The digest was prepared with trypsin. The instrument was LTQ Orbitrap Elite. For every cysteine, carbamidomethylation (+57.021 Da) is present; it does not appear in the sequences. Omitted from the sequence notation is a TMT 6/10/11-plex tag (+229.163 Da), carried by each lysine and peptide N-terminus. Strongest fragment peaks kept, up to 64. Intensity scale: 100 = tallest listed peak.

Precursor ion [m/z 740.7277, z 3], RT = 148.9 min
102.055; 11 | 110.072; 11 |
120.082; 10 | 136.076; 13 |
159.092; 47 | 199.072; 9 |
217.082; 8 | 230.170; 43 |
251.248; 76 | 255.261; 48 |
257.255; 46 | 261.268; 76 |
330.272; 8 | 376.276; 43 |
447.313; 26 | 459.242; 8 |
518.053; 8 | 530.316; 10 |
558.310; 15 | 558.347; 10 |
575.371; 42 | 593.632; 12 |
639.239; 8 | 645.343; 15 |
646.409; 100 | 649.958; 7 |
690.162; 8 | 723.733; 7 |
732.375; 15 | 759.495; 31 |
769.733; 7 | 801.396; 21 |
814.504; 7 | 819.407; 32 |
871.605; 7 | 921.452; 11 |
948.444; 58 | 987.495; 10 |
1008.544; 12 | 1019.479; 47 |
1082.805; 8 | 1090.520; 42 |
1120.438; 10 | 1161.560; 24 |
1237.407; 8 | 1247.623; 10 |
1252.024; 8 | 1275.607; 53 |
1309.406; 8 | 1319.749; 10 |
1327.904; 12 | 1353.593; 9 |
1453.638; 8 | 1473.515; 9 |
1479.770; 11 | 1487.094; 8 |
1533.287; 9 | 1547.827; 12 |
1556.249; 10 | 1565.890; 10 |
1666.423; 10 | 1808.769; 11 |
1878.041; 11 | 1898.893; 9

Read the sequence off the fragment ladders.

The precursor sits at m/z 740.7277 with charge 3+, so the neutral mass is 2219.161 Da.

y series, C-terminal end first, starting from the mass of water plus a proton (19.018):
y1 376.276: +357.258 = K(+229.16)
y2 447.313: +71.037 = A
y3 575.371: +128.058 = Q
y4 646.409: +71.038 = A
y5 759.495: +113.086 = L/I
Taking the last y ion from MH+ leaves 1460.67 = a gap that this step does not resolve

The b series is read from the N-terminus and starts from a proton (1.007):
b2 459.242: +458.235 = a mass that would fit D + N, after taking off the terminal +229.16
b3 558.310: +99.068 = V
b4 645.343: +87.033 = S
b5 732.375: +87.032 = S
b6 819.407: +87.032 = S
b7 948.444: +129.037 = E
b8 1019.479: +71.035 = A
b9 1090.520: +71.041 = A
b10 1161.560: +71.040 = A
b11 1275.607: +114.047 = N

Joining the ladders at b 1275.607 and y 759.495: 186.07 = W

So far the sequence reads [gap 458.235]VSSSEAAANWLAQAK, with masses in place of the unread parts. L stands for leucine or isoleucine, which have the same mass.

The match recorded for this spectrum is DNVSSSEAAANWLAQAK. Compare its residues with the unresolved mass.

458.235: [+229.1629]-DN, 458.233 by calculation
Calculated mass 2219.159 Da; observed 2219.161 Da.

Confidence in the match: 99%
Peak assignments: 646.409 y4 | 948.444 b7 | 1275.607 b11 | 1019.479 b8 | 159.092 immonium W | 230.170 whole tag | 376.276 y1 | 1090.520 b9 | 575.371 y3 | 819.407 b6 | 759.495 y5 | 447.313 y2 | 1161.560 b10 | 801.396 b6-H2O | 558.310 b3 | 732.375 b5 | 645.343 b4 | 102.055 immonium E | 558.347 y3-NH3 | 530.316 y7(2+) | 199.072 int. SE-H2O | 459.242 b2 | 217.082 int. SE